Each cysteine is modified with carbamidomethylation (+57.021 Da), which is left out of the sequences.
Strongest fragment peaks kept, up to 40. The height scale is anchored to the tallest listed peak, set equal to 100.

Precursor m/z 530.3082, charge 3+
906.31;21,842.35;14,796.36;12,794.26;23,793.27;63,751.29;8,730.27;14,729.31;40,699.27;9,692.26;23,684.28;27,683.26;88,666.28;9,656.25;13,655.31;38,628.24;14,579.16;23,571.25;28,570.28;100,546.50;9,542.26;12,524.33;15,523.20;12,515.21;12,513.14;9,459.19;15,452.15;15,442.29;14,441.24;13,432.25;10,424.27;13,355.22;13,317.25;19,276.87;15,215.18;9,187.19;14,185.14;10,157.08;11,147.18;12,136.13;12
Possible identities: {"RVVSQLLTLM[Oxidation]DGLK": "99%"}
Error: +0.6 ppm; Share of listed intensity explained: 66%; Cleavages seen: 10 of 13
Annotated peaks:
906.31;21 y8,842.35;14 unassigned,796.36;12 b7,794.26;23 y7 13C,793.27;63 y7,751.29;8 unassigned,730.27;14 unassigned,729.31;40 unassigned,699.27;9 unassigned,692.26;23 y6,684.28;27 b6 13C,683.26;88 b6,666.28;9 b6-NH3,656.25;13 unassigned,655.31;38 a6,628.24;14 unassigned,579.16;23 y5,571.25;28 b5 13C,570.28;100 b5,546.50;9 unassigned,542.26;12 a5,524.33;15 precursor-H2O+++,523.20;12 unassigned,515.21;12 unassigned,513.14;9 unassigned,459.19;15 unassigned,452.15;15 unassigned,442.29;14 b4,441.24;13 unassigned,432.25;10 y4,424.27;13 unassigned,355.22;13 b3,317.25;19 y3,276.87;15 unassigned,215.18;9 unassigned,187.19;14 unassigned,185.14;10 unassigned,157.08;11 unassigned,147.18;12 y1,136.13;12 unassigned

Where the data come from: Biological source: Plasmodium berghei anka. Fragment m/z values are accurate only to about 0.5.